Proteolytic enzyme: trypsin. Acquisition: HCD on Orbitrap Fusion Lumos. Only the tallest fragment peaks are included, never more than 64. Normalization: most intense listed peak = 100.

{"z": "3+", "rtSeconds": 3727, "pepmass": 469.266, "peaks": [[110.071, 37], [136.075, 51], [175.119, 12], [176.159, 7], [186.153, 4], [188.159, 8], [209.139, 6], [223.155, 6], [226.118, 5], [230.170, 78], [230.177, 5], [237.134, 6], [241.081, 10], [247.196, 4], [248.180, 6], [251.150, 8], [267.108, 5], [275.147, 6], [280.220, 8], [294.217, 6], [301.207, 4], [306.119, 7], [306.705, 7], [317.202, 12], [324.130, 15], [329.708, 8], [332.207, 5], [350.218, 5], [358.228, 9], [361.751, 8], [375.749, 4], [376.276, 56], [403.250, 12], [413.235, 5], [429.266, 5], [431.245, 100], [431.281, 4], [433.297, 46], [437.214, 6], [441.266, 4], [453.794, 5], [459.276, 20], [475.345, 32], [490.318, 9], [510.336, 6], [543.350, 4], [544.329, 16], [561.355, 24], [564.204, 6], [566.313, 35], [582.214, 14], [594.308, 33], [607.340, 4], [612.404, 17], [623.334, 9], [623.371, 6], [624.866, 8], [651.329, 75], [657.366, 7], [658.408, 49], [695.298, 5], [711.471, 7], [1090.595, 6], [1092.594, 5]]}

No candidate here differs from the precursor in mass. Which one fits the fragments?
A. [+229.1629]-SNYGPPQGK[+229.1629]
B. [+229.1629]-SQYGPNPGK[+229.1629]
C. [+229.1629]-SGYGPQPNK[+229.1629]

Chosen: A ([+229.1629]-SNYGPPQGK[+229.1629]). For the b and y ions, the match counts are 9 for A, 3 for B and 4 for C.

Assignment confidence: secure, 99%
Explained peaks: 136.075 [Y immonium], 226.118 [internal PQ], 230.170 [tag ion], 317.202 [b_1], 329.708 [y_4^2], 376.276 [y_1], 403.250 [a_2], 413.235 [b_2-H2O], 431.245 [b_2], 433.297 [y_2], 544.329 [y_3-NH3], 561.355 [y_3], 566.313 [a_3], 594.308 [b_3], 623.334 [a_4], 651.329 [b_4], 658.408 [y_4]